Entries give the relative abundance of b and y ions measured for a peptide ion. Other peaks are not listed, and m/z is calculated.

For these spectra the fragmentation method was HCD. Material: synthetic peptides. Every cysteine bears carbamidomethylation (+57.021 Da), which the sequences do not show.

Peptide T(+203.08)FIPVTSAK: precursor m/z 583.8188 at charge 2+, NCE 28
(301.6790) 30 "y6^2"
(305.1819) 30 "y3"
(358.2211) 40 "y7^2"
(406.2296) 110 "y4"
(602.3508) 999 "y6"
(715.4349) 230 "y7"
(862.5033) 20 "y8"

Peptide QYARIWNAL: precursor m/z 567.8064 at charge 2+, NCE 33
(132.1019) 672 "y1"
(159.0946) 551 "W immonium"
(203.1390) 465 "y2"
(292.1292) 52 "b2"
(317.1819) 69 "y3"
(409.7190) 52 "b6^2"
(466.7405) 138 "b7^2"
(519.2674) 155 "b4"
(632.3515) 155 "b5"
(772.4464) 138 "y6"
(818.4308) 344 "b6"
(843.4835) 999 "y7"
(932.4737) 482 "b7"
(1003.5108) 207 "b8"
(1006.5469) 276 "y8"

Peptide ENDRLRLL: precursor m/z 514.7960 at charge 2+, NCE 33
(132.1019) 110 "y1"
(244.0928) 20 "b2"
(245.1860) 60 "y2"
(335.7398) 330 "y5^2"
(392.7067) 240 "b6^2"
(393.2532) 10 "y6^2"
(401.2871) 200 "y3"
(449.2487) 140 "b7^2"
(450.2747) 190 "y7^2"
(514.3712) 999 "y4"
(628.3049) 20 "b5"

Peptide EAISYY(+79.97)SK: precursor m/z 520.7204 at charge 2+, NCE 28
(147.1128) 20 "y1"
(201.0870) 190 "b2"
(234.1448) 50 "y2"
(314.1711) 20 "b3"
(364.1385) 30 "y5^2"
(420.6806) 30 "y6^2"
(477.1745) 260 "y3"
(640.2378) 300 "y4"
(727.2698) 999 "y5"
(840.3539) 180 "y6"
(911.3911) 30 "y7"

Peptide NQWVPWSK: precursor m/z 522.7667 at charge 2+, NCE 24
(147.1128) 30 "y1"
(234.1448) 60 "y2"
(243.1088) 589 "b2"
(420.2242) 30 "y3"
(429.1881) 250 "b3"
(465.7452) 40 "y7^2"
(517.2769) 999 "y4"
(528.2565) 120 "b4"
(616.3453) 390 "y5"
(802.4246) 919 "y6"

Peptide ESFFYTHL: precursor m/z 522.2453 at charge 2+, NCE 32
(132.1019) 110 "y1"
(217.0819) 100 "b2"
(269.1608) 999 "y2"
(340.6738) 50 "y5^2"
(370.2085) 649 "y3"
(533.2719) 849 "y4"
(680.3402) 609 "y5"
(827.4086) 180 "y6"
(914.4407) 50 "y7"

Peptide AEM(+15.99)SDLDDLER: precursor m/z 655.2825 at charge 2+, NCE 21
(175.1190) 64 "y1"
(201.0870) 161 "b2"
(304.1616) 64 "y2"
(348.1224) 193 "b3"
(417.2456) 64 "y3"
(435.1544) 64 "b4"
(532.2725) 97 "y4"
(550.1813) 129 "b5"
(555.2426) 999 "y9^2"
(619.7639) 129 "y10^2"
(647.2995) 258 "y5"
(663.2654) 97 "b6"
(760.3835) 193 "y6"
(875.4105) 161 "y7"
(962.4425) 483 "y8"
(1109.4779) 193 "y9"

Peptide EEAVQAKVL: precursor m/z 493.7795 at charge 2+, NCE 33
(132.1019) 710 "y1"
(231.1703) 411 "y2"
(259.0925) 888 "b2"
(279.6841) 89 "y5^2"
(329.2183) 133 "y6^2"
(330.1296) 633 "b3"
(359.2653) 788 "y3"
(429.1980) 122 "b4"
(430.3024) 899 "y4"
(557.2566) 67 "b5"
(558.3610) 999 "y5"
(628.2937) 100 "b6"
(657.4294) 355 "y6"
(728.4665) 411 "y7"
(756.3887) 22 "b7"
(855.4570) 133 "b8"
(857.5091) 33 "y8"

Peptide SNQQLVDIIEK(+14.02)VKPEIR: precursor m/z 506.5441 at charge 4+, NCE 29
(175.1190) 10 "y1"
(202.0822) 210 "b2"
(257.6528) 60 "y4^2"
(288.2030) 200 "y2"
(330.1408) 100 "b3"
(413.5992) 150 "y10^3"
(442.2898) 70 "y7^2"
(451.9415) 300 "y11^3"
(458.1994) 70 "b4"
(484.9643) 390 "y12^3"
(506.8111) 180 "y8^2"
(514.2984) 170 "y4"
(522.6590) 400 "y13^3"
(563.3531) 240 "y9^2"
(565.3452) 70 "y14^3"
(571.2834) 60 "b5"
(579.3245) 10 "b15^3"
(608.0314) 60 "y15^3"
(619.8952) 260 "y10^2"
(642.3933) 20 "y5"
(677.4086) 999 "y11^2"
(726.9429) 450 "y12^2"
(741.4617) 20 "y6"
(783.4849) 210 "y13^2"
(847.5142) 40 "y14^2"

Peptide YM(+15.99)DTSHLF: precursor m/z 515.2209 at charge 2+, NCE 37
(166.0863) 769 "y1"
(279.1703) 619 "y2"
(311.1060) 609 "b2"
(376.1394) 360 "b6^2"
(416.2292) 999 "y3"
(426.1329) 320 "b3"
(433.6893) 50 "y7^2"
(503.2613) 360 "y4"
(527.1806) 140 "b4"
(604.3090) 410 "y5"
(614.2126) 190 "b5"
(719.3359) 909 "y6"
(751.2715) 340 "b6"
(866.3713) 529 "y7"